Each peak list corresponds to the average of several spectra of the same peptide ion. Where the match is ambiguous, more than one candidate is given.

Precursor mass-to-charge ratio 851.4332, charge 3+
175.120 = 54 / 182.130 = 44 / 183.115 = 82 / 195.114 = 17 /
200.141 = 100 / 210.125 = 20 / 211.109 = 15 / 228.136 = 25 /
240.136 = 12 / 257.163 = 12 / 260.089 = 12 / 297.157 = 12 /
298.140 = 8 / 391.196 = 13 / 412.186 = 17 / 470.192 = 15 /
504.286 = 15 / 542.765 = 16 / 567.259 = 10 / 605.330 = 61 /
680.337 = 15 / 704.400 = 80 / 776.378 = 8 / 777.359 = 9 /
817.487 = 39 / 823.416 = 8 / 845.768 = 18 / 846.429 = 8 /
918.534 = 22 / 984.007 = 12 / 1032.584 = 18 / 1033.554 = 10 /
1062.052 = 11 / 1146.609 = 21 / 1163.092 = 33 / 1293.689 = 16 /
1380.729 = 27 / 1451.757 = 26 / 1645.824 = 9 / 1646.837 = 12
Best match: QVSDGVAHIH[Carbamidomethyl]ASFNNTIVTITDR (0.99)
Mods: carbamidomethylation on H10; Calculated mass: 2551.2779 Da; Source protein: Small ribosomal subunit protein uS11 (rpsK, P0A7R9); Location: 15-37; Order not shown by the fragments: Q1-V2, S3-D4, A7-I9, T21-D22
Identified fragments: 175.120 -> y1, 391.196 -> y3, 504.286 -> y4, 605.330 -> y5, 704.400 -> y6, 817.487 -> y7, 918.534 -> y8, 1032.584 -> y9, 1146.609 -> y10, 1293.689 -> y11, 1380.729 -> y12, 1451.757 -> y13, 1645.824 -> y14, 823.416 -> y14++, 984.007 -> y17++, 1033.554 -> y18++, 1062.052 -> y19++, 1163.092 -> y21++, 228.136 -> b2, 210.125 -> b2-H2O, 211.109 -> b2-NH3, 297.157 -> b3-H2O, 298.140 -> b3-NH3, 412.186 -> b4-H2O, 470.192 -> b5-NH3, 776.378 -> b8-H2O, 777.359 -> b8-NH3, 542.765 -> b10-NH3++, 200.141 -> a2, 845.768 -> p-NH3+++, 260.089 -> int. SDG, 1646.837 -> y14 isotope

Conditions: Sample origin: Escherichia coli. Fragment ions were generated by HCD.